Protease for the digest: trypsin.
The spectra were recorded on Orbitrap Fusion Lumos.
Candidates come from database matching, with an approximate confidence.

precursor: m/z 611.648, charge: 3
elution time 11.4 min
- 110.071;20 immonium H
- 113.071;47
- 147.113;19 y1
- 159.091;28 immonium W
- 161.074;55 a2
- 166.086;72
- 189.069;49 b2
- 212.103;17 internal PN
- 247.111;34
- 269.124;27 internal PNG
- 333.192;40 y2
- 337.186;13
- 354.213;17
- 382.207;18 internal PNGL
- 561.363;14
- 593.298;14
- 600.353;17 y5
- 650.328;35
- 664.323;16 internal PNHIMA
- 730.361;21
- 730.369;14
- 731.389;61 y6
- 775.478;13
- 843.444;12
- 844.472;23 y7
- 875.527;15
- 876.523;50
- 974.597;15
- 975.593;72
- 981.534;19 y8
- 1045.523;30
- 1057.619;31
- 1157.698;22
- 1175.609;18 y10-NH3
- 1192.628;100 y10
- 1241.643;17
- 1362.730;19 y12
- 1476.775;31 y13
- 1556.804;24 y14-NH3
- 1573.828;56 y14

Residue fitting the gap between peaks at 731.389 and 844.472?
The two peaks differ by 113.083; this matches leucine or isoleucine (L/I), residue mass 113.084.

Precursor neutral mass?
(m/z − 1.00728) × 3 = 1831.922 Da.

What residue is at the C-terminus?
Lysine [K].

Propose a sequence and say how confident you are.
  GMAPNGLPNHIMAPVWK	confident, 99%

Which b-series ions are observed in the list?
b2.

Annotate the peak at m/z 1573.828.
m/z 1573.828 corresponds to y14, i.e. the last 14 residues (PNGLPNHIMAPVWK), charge 1+.

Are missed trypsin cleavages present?
No site was missed.

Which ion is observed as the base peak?
The peak at m/z 1192.628 is y10: the last 10 residues (PNHIMAPVWK), charge 1+.